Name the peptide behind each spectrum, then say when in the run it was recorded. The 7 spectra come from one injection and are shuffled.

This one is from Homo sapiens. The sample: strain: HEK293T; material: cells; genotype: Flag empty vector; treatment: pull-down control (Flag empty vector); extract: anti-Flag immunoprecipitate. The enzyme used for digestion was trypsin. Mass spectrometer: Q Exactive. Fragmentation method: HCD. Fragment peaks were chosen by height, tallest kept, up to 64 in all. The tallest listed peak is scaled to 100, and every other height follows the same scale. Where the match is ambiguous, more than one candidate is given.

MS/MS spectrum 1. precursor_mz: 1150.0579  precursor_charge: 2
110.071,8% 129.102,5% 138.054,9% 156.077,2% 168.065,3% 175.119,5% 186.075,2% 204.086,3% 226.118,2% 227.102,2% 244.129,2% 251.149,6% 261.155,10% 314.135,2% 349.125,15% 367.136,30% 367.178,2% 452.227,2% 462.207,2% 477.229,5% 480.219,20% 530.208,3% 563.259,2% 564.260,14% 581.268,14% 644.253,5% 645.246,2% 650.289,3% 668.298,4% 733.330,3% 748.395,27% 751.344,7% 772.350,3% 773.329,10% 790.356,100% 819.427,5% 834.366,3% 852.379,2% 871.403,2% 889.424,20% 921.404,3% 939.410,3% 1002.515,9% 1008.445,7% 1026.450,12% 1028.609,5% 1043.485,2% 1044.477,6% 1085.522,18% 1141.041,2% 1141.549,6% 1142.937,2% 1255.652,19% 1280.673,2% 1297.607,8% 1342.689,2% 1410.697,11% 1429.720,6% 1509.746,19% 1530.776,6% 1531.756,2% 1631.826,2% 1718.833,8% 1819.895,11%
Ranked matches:
* NDHLTSTTSSPGVIVPESSENK: high, 99%
Peaks accounted for:
m/z 110.071: imm H
m/z 129.102: y1-H2O+
m/z 227.102: internal PE
m/z 244.129: y2-NH3+
m/z 251.149: internal HL
m/z 261.155: y2+
m/z 314.135: internal PES
m/z 349.125: b3-H2O+
m/z 367.136: b3+
m/z 452.227: a4+
m/z 462.207: b4-H2O+
m/z 477.229: y4+
m/z 480.219: b4+
m/z 530.208: internal PESSE
m/z 563.259: b5-H2O+
m/z 564.260: y5+
m/z 581.268: b5+
m/z 644.253: internal PESSEN
m/z 650.289: b6-H2O+
m/z 668.298: b6+
m/z 751.344: b7-H2O+
m/z 772.350: y7-H2O+
m/z 773.329: y7-NH3+
m/z 790.356: y7+
m/z 852.379: b8-H2O+
m/z 871.403: y8-H2O+
m/z 889.424: y8+
m/z 939.410: b9-H2O+
m/z 1002.515: y9+
m/z 1026.450: b10-H2O+
m/z 1044.477: b10+
m/z 1141.041: prec-H2O++
m/z 1141.549: prec-NH3++
m/z 1255.652: y12+
m/z 1297.607: b13+
m/z 1342.689: y13+
m/z 1410.697: b14+
m/z 1429.720: y14+
m/z 1509.746: b15+
m/z 1530.776: y15+
m/z 1631.826: y16+
m/z 1718.833: y17+
m/z 1819.895: y18+
Recorded at 29.0 min

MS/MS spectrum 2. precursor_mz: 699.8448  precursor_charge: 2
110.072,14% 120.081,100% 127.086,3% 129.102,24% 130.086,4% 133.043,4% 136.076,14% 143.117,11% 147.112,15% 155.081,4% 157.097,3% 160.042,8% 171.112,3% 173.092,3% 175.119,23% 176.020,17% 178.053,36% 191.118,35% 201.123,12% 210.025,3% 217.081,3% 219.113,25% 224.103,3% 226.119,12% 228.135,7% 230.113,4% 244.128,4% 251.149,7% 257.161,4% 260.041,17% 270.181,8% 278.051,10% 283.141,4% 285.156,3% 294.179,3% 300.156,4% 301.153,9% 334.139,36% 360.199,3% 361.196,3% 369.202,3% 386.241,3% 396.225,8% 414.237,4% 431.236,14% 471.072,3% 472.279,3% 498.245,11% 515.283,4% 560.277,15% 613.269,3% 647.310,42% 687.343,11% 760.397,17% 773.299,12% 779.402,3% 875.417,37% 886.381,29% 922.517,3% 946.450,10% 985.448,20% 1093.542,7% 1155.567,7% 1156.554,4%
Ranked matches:
* GSVGLVIC[Carbamidomethyl]DEGHR: high, 99%
Peaks accounted for:
m/z 110.072: imm H
m/z 133.043: imm C(cam)
m/z 175.119: y1+
m/z 226.119: b3-H2O+
m/z 244.128: b3+
m/z 270.181: internal VGL
m/z 283.141: b4-H2O+
m/z 301.153: b4+
m/z 369.202: y3+
m/z 386.241: a5+
m/z 396.225: b5-H2O+
m/z 414.237: b5+
m/z 498.245: y4+
m/z 613.269: y5+
m/z 773.299: y6+
m/z 886.381: y7+
m/z 985.448: y8+
m/z 1155.567: y10+
Recorded at 26.5 min

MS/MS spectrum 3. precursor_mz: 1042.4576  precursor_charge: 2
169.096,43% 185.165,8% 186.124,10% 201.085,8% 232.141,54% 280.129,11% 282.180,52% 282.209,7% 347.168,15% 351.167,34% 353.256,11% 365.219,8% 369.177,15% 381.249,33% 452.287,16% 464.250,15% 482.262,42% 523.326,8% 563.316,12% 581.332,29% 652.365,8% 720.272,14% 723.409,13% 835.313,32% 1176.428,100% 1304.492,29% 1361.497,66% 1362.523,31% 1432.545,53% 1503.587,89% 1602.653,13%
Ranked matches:
* EAPALVAAGGAPEDDEEDDGR: high, 99%
Peaks accounted for:
m/z 169.096: internal AP
m/z 201.085: b2+
m/z 232.141: y2+
m/z 280.129: b3-H2O+
m/z 282.180: internal PAL
m/z 347.168: y3+
m/z 351.167: b4-H2O+
m/z 369.177: b4+
m/z 381.249: internal PALV
m/z 452.287: internal PALVA
m/z 464.250: b5-H2O+
m/z 482.262: b5+
m/z 523.326: internal PALVAA
m/z 563.316: b6-H2O+
m/z 581.332: b6+
m/z 652.365: b7+
m/z 720.272: y6+
m/z 723.409: b8+
m/z 835.313: y7+
m/z 1176.428: y10+
m/z 1304.492: y12+
m/z 1361.497: y13+
m/z 1432.545: y14+
m/z 1503.587: y15+
m/z 1602.653: y16+
Recorded at 34.0 min

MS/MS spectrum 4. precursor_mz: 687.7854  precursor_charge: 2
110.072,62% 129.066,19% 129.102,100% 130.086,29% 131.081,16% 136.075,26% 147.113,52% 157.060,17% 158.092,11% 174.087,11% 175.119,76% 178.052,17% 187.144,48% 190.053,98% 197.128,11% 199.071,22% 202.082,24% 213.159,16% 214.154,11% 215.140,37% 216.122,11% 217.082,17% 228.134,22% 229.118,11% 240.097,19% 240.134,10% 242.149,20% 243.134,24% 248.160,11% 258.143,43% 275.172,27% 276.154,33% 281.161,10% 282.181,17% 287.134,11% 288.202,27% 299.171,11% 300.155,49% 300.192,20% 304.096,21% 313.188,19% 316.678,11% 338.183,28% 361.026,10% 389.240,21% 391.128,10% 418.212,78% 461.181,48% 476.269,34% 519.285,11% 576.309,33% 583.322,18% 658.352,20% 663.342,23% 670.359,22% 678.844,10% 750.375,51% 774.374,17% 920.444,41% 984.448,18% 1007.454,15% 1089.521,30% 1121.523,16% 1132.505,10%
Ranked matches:
* [Acetyl]-M[Oxidation]NSSM[Oxidation]SSGSGSLR: high, 99%
Peaks accounted for:
m/z 158.092: y1-NH3+
m/z 175.119: y1+
m/z 190.053: b1+
m/z 202.082: internal GSG
m/z 240.097: b2-CH4SO+
m/z 240.134: internal GSL-H2O
m/z 258.143: internal GSL
m/z 288.202: y2+
m/z 304.096: b2+
m/z 391.128: b3+
m/z 519.285: y5+
m/z 576.309: y6+
m/z 663.342: y7+
m/z 750.375: y8+
m/z 920.444: y10-CH4SO+
m/z 984.448: y10+
m/z 1121.523: y12-CH4SO+
Recorded at 16.2 min

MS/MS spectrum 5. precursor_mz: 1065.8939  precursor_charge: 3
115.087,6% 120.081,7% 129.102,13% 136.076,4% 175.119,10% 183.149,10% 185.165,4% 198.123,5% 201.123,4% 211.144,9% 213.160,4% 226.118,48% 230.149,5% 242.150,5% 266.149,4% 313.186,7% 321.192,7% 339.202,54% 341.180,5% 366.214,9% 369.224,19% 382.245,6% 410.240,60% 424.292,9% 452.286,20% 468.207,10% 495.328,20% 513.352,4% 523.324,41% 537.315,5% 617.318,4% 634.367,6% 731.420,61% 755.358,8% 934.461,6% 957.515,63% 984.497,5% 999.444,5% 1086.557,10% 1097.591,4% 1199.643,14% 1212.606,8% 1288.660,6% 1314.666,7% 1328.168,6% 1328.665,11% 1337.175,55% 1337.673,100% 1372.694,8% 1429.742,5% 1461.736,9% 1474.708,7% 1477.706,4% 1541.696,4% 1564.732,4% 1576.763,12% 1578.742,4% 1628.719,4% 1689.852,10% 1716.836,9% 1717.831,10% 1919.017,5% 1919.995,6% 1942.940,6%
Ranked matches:
* IPQLAPPASDSTVTKLDFDLEPEPPPAPPR: high, 99%
Peaks accounted for:
m/z 120.081: imm F
m/z 175.119: y1+
m/z 183.149: a2+
m/z 198.123: internal PQ-CO
m/z 201.123: internal TV
m/z 211.144: b2+
m/z 226.118: internal PQ
m/z 230.149: internal TK
m/z 242.150: internal QL
m/z 266.149: internal APP
m/z 313.186: internal QLA
m/z 321.192: b3-H2O+
m/z 339.202: b3+
m/z 366.214: y7++
m/z 369.224: y3+
m/z 410.240: internal PQLA
m/z 424.292: a4+
m/z 452.286: b4+
m/z 468.207: internal PPASD
m/z 495.328: a5+
m/z 523.324: b5+
m/z 537.315: y5+
m/z 634.367: y6+
m/z 731.420: y7+
m/z 957.515: y9+
m/z 1086.557: y10+
m/z 1199.643: y11+
m/z 1314.666: y12+
m/z 1328.168: y25-H2O++
m/z 1328.665: y25-NH3++
m/z 1337.175: y25++
m/z 1337.673: y25++ isotope
m/z 1372.694: y26++
m/z 1461.736: y13+
m/z 1576.763: y14+
m/z 1689.852: y15+
Recorded at 57.3 min

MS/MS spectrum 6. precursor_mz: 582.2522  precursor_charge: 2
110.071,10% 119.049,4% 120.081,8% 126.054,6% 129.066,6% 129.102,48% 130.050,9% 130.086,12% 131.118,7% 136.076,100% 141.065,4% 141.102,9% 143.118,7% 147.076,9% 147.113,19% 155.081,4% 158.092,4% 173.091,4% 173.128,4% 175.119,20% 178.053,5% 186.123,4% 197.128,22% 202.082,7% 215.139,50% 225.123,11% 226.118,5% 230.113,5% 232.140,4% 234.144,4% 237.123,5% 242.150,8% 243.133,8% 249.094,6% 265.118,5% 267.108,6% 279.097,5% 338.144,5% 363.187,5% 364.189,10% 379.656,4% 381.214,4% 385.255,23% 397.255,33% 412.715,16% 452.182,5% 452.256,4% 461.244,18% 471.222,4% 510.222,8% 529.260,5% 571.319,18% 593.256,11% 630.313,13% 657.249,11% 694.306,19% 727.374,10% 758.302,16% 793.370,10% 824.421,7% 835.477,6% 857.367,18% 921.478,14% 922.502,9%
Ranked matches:
* ELYTM[Oxidation]M[Oxidation]TDK: high, 99%
Peaks accounted for:
m/z 129.102: y1-H2O+
m/z 130.086: y1-NH3+
m/z 136.076: imm Y
m/z 147.113: y1+
m/z 215.139: a2+
m/z 225.123: b2-H2O+
m/z 243.133: b2+
m/z 363.187: y3+
m/z 379.656: y6++
m/z 452.182: y7-H2O++
m/z 510.222: y4+
m/z 593.256: y5-CH4SO+
m/z 694.306: y6-CH4SO+
m/z 758.302: y6+
m/z 857.367: y7-CH4SO+
Recorded at 16.8 min

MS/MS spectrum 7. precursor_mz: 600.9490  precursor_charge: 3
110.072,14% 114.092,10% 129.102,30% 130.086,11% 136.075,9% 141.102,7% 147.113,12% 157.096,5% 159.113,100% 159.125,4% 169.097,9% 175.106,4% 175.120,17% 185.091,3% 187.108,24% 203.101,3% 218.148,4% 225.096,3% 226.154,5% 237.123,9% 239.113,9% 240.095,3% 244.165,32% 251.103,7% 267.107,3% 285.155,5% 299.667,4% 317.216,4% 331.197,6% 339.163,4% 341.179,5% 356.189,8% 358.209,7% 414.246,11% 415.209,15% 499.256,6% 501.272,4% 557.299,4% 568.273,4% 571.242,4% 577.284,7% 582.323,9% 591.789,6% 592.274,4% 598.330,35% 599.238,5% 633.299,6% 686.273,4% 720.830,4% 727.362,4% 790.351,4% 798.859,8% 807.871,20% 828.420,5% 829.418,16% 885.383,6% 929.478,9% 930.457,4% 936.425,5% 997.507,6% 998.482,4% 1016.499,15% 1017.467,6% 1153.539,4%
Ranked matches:
* SVSSASEHSTTEPSPAAR: high, 99%
Peaks accounted for:
m/z 110.072: imm H
m/z 157.096: internal PS-CO
m/z 159.113: a2+
m/z 169.097: b2-H2O+
m/z 175.106: internal TT-CO
m/z 175.120: y1+
m/z 185.091: internal PS
m/z 187.108: b2+
m/z 203.101: internal TT
m/z 225.096: internal HS
m/z 239.113: internal EH-CO
m/z 267.107: internal EH
m/z 299.667: y6++
m/z 414.246: y4+
m/z 501.272: y5+
m/z 568.273: y11-H2O++
m/z 577.284: y11++
m/z 598.330: y6+
m/z 633.299: y12-NH3++
m/z 720.830: y14++
m/z 727.362: y7+
m/z 798.859: y16-H2O++
m/z 807.871: y16++
m/z 828.420: y8+
m/z 929.478: y9+
m/z 998.482: y10-H2O+
m/z 1016.499: y10+
m/z 1153.539: y11+
Recorded at 14.0 min